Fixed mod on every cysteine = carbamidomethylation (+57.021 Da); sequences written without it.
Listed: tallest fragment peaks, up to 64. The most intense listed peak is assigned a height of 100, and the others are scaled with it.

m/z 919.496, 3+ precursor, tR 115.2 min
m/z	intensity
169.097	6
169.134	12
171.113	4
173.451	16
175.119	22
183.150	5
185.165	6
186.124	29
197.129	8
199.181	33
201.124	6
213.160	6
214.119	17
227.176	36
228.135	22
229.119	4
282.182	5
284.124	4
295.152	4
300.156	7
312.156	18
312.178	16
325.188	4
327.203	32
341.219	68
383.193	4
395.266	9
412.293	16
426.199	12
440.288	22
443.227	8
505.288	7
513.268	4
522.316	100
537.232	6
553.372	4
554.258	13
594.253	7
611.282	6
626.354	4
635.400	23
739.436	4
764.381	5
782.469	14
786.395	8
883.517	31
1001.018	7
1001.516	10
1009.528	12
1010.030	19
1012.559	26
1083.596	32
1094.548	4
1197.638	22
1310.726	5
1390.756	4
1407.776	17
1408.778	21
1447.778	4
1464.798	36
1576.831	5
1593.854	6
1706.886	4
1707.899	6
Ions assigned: 175.12 (y1 +R), 312.18 (y2 +H), 522.32 (y4 +PI), 635.40 (y5 +L), 782.47 (y6 +F), 883.52 (y7 +T), 1012.56 (y8 +E), 1083.60 (y9 +A), 1197.64 (y10 +N), 1310.73 (y11 +L), 1407.78 (y12 +P), 1464.80 (y13 +G), 1706.89 (y15 +NQ), 1009.53 (y18^2 +PVD), 227.18 (b2 +IL), 341.22 (b3 +N), 440.29 (b4 +V), 553.37 (b5 +L), 739.44 (b7 +GE), 295.15 (y2-NH3), 505.29 (y4-NH3), 1390.76 (y12-NH3), 1447.78 (y13-NH3), 1001.02 (y18-NH3^2), 199.18 (a2), 412.29 (a4), 169.13 (internal-PV-CO), 171.11 (internal-LG), 185.17 (internal-VL-CO), 186.12 (internal-NV-CO), 197.13 (internal-PV), 213.16 (internal-VL), 214.12 (internal-NV), 228.14 (internal-LN), 284.12 (internal-GEP), 300.16 (internal-LGE), 312.16 (internal-PVD), 325.19 (internal-PLN), 327.20 (internal-LNV), 383.19 (internal-GEPV), 426.20 (internal-PVDN), 554.26 (internal-PVDNQ), 611.28 (internal-PVDNQG), 1001.52 (y18-NH3^2+i), 1010.03 (y18^2+i), 1408.78 (y12+i), 1707.90 (y15+i)
Assignment: ILNVLGEPVDNQGPLNAETFLPIHR (0.50); or ILNVLGEPVDNQGPINAETFLPIHR (0.50)
I/L variants: identical fragment masses.
Neutral mass: 2755.466 Da

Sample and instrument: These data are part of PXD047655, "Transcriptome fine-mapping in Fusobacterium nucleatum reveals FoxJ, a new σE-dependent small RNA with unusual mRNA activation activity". The sample was sourced from Fusobacterium nucleatum subsp. nucleatum ATCC 23726. Proteins were cut into peptides with trypsin. MS/MS on Orbitrap Fusion, fragmentation by HCD.